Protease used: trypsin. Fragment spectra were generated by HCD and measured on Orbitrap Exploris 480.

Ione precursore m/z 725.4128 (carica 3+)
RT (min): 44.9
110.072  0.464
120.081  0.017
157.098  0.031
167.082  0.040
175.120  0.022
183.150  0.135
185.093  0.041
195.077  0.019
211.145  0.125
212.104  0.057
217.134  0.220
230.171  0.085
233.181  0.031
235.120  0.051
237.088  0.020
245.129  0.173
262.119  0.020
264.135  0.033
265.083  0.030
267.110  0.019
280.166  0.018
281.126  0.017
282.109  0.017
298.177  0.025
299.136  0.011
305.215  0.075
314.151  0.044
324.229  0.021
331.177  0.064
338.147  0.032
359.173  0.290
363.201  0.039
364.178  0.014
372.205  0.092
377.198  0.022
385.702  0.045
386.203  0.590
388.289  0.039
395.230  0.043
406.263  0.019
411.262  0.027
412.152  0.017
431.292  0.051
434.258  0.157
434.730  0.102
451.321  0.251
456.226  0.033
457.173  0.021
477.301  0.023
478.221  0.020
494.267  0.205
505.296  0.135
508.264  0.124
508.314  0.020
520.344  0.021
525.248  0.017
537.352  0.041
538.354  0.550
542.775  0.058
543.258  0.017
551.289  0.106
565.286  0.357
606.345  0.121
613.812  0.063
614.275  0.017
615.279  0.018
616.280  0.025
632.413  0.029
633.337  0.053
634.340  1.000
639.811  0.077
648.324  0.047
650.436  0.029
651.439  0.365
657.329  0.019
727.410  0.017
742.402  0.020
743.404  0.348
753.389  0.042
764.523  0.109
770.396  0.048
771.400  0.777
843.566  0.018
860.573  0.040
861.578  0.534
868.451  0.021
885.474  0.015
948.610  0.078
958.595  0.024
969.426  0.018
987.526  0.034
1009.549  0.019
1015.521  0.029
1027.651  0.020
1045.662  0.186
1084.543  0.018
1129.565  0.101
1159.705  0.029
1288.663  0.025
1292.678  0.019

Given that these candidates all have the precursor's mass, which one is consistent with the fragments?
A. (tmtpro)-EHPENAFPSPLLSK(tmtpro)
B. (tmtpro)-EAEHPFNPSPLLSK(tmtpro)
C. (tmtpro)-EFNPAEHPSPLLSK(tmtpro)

(B)

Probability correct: 99%
Explained peaks:
y1	451.32
y2	538.35
y3	651.44
y4	764.52
y5	861.58
y5^2	431.29
y6	948.61
y7	1045.66
y8	1159.71
b1	434.26
b2	505.30
b3	634.34
b4	771.40
b4^2	386.20
b5	868.45
b5^2	434.73
b6	1015.52
b6^2	508.26
b7	1129.57
b7^2	565.29
b8^2	613.81
b9^2	657.33
y2-18	520.34
y5-18	843.57
y7-18	1027.65
b4-18	753.39
b4-18^2	377.20
b9-18^2	648.32
a1	406.26
a2	477.30
a3	606.35
a4	743.40
a6	987.53
int PS-28	157.10
int PS-18	167.08
int PL-28	183.15
int PS	185.09
int PL	211.15
int NP	212.10
int PF-28	217.13
int HP	235.12
int PF	245.13
int FN	262.12
int EH	267.11
int SPL-18	280.17
int NPS-18	281.13
int SPL	298.18
int NPS	299.14
int PLL	324.23
int AEH	338.15
int PFN	359.17
int PSPL	395.23
int SPLL	411.26
int PFNP	456.23
int PSPLL	508.31
int PFNPS	543.26
imm(H)	110.07
imm(F)	120.08
whole tag	305.22